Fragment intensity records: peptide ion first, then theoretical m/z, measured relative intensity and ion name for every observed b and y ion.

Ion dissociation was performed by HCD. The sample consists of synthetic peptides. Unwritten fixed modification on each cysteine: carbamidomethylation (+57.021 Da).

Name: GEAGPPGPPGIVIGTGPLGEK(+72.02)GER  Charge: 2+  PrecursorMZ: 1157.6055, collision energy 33
175.119 | 10 <y1>
187.071 | 64 <b2>
258.108 | 11 <b3>
315.130 | 100 <b4>
412.183 | 55 <b5>
509.235 | 9 <b6>
690.342 | 17 <y5>
760.362 | 13 <b9>
817.384 | 39 <b10>
860.447 | 28 <y7>
930.468 | 32 <b11>

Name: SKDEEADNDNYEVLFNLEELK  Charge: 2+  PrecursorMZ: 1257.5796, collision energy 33
147.113 | 33 <y1>
216.134 | 43 <b2>
260.197 | 55 <y2>
331.161 | 47 <b3>
389.239 | 34 <y3>
460.204 | 27 <b4>
518.282 | 60 <y4>
589.246 | 15 <b5>
631.366 | 42 <y5>
660.284 | 34 <b6>
745.409 | 100 <y6>
775.310 | 51 <b7>
892.477 | 89 <y7>
1004.380 | 25 <b9>
1005.562 | 89 <y8>
1104.630 | 51 <y9>
1118.423 | 15 <b10>
1233.672 | 40 <y10>
1281.487 | 22 <b11>
1396.736 | 31 <y11>
1410.529 | 23 <b12>
1509.598 | 31 <b13>
1510.779 | 25 <y12>
1739.849 | 19 <y14>

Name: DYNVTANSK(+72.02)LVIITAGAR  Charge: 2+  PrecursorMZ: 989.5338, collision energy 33
175.119 | 97 <y1>
246.156 | 6 <y2>
279.098 | 89 <b2>
303.178 | 26 <y3>
374.215 | 29 <y4>
393.140 | 100 <b3>
475.262 | 70 <y5>
492.209 | 22 <b4>
588.346 | 57 <y6>
593.257 | 8 <b5>
701.430 | 61 <y7>
800.499 | 60 <y8>
913.583 | 47 <y9>
1113.699 | 22 <y10>
1178.569 | 8 <b10>
1200.731 | 35 <y11>
1314.774 | 61 <y12>
1385.811 | 45 <y13>
1486.859 | 55 <y14>

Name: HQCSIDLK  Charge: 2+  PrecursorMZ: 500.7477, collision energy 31
147.113 | 70 <y1>
257.097 | 2 <b4^2+>
260.197 | 100 <y2>
266.125 | 48 <b2>
288.174 | 1 <y5^2+>
313.639 | 1 <b5^2+>
371.153 | 2 <b6^2+>
375.224 | 12 <y3>
426.155 | 7 <b3>
432.218 | 1 <y7^2+>
488.308 | 1 <y4>
513.187 | 9 <b4>
575.340 | 4 <y5>
626.271 | 8 <b5>
735.371 | 28 <y6>
741.298 | 80 <b6>
854.383 | 7 <b7>
863.429 | 15 <y7>

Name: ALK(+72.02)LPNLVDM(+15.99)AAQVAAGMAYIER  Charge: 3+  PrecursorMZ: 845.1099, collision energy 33
175.119 | 58 <y1>
185.128 | 10 <b2>
304.162 | 25 <y2>
385.245 | 95 <b3>
417.246 | 8 <y3>
498.329 | 18 <b4>
518.805 | 8 <b9^2+>
580.309 | 14 <y4>
592.323 | 9 <b10^2+>
651.346 | 14 <y5>
782.387 | 11 <y6>
822.508 | 16 <b7>
839.408 | 45 <y7>
910.445 | 50 <y8>
921.577 | 11 <b8>
981.482 | 100 <y9>
1080.551 | 37 <y10>
1208.609 | 28 <y11>
1279.646 | 20 <y12>

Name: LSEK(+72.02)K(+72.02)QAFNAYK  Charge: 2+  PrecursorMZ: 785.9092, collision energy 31
147.113 | 58 <y1>
201.123 | 29 <b2>
310.176 | 71 <y2>
330.166 | 34 <b3>
357.184 | 1 <y6^2+>
381.213 | 32 <y3>
465.251 | 9 <b7^2+>
495.256 | 64 <y4>
521.272 | 8 <y8^2+>
530.282 | 34 <b4>
595.806 | 2 <b9^2+>
621.330 | 29 <y9^2+>
631.325 | 16 <b10^2+>
642.325 | 69 <y5>
713.362 | 98 <y6>
729.367 | 7 <y11^2+>
730.398 | 15 <b5>
841.420 | 100 <y7>
858.457 | 7 <b6>
929.494 | 8 <b7>
1041.536 | 92 <y8>
1076.562 | 2 <b8>
1190.605 | 2 <b9>
1241.652 | 36 <y9>
1261.642 | 3 <b10>
1370.695 | 16 <y10>
1424.706 | 1 <b11>
1457.727 | 13 <y11>

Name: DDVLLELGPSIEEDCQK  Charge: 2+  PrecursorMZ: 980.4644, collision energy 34
147.113 | 20 <y1>
231.061 | 19 <b2>
275.171 | 9 <y2>
330.130 | 100 <b3>
435.202 | 29 <y3>
443.214 | 43 <b4>
550.229 | 20 <y4>
556.298 | 12 <b5>
679.272 | 21 <y5>
685.340 | 16 <b6>
808.314 | 21 <y6>
921.398 | 8 <y7>
1008.430 | 9 <y8>
1105.483 | 57 <y9>
1162.505 | 75 <y10>
1275.589 | 23 <y11>
1404.631 | 18 <y12>
1517.715 | 6 <y13>